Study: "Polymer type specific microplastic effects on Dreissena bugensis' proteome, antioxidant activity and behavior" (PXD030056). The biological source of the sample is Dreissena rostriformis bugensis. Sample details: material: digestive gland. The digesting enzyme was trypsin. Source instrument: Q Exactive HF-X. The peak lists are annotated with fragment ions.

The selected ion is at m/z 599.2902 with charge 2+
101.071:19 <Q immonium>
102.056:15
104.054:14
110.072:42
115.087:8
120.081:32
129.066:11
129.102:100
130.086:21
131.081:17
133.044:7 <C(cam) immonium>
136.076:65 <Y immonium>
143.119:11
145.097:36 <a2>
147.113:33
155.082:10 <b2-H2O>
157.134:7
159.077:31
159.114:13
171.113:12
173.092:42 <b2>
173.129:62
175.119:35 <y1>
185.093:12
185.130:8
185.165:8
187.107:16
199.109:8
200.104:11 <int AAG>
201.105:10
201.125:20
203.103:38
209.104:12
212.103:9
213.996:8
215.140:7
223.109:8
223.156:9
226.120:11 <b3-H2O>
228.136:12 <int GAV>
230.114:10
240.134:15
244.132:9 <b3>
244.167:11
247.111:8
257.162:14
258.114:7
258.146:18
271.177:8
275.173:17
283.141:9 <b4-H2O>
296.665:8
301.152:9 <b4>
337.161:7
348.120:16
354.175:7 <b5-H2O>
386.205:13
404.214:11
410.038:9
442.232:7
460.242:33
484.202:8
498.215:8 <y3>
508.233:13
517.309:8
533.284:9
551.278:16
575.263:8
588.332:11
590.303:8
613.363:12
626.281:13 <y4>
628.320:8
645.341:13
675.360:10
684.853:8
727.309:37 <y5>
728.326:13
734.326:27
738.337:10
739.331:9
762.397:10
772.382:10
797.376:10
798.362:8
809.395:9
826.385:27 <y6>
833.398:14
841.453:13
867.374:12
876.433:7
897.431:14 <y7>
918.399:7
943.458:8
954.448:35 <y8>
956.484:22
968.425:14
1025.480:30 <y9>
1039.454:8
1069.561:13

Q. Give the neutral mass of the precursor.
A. The calculation (m/z − 1.00728) × 2 returns 1196.566 Da.

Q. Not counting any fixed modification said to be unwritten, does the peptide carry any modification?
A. Yes, the following: carbamidomethylation on C9.

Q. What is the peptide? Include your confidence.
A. TAAGAVTQC[+57.0215]YR
Probability correct: 99%